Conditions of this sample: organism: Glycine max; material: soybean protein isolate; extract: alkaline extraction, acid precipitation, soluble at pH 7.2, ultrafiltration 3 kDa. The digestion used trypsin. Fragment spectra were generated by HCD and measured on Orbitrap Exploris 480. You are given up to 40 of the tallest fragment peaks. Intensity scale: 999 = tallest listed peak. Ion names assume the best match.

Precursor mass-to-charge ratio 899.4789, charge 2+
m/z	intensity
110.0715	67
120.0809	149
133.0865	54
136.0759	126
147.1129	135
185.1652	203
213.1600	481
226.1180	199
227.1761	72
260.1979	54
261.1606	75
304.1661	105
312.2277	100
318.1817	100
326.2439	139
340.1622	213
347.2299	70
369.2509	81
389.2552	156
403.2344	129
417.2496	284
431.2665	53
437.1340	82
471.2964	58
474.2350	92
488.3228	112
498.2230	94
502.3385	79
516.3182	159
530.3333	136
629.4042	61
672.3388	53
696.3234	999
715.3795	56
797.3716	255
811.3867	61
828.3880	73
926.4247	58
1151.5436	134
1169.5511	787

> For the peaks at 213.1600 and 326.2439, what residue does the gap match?
Delta = 113.0839; match: leucine or isoleucine (L/I) (residue mass 113.0841).

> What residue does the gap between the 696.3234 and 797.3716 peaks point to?
The separation is 101.0482, consistent with threonine (T) at residue mass 101.0477.

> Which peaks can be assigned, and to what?
y1 (147.1129) | y2 (260.1979) | y3 (347.2299) | y4 (498.2230) | y6 (696.3234) | y7 (797.3716) | y11 (1169.5511) | b2 (213.1600) | b3 (326.2439) | b5 (530.3333) | b6 (629.4042) | y8-H2O (926.4247) | y11-H2O (1151.5436) | a2 (185.1652) | a5 (502.3385) | int PGA (226.1180) | int II (227.1761) | int IF (261.1606) | int FGV (304.1661) | int IFG (318.1817) | int IFGV (417.2496) | int IIFG (431.2665) | int PTC[+47.9847]S (437.1340) | int PGAFT (474.2350) | immonium F (120.0809)

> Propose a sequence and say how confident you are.
1) VIIFGVPGAFTPTC[+47.9847]SLK 90%

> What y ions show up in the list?
y1, y2, y3, y4, y6, y7 and y11.

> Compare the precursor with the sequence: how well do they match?
The error is +2.8 ppm, given a calculated m/z of 899.4764.

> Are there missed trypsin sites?
Missed cleavages: none.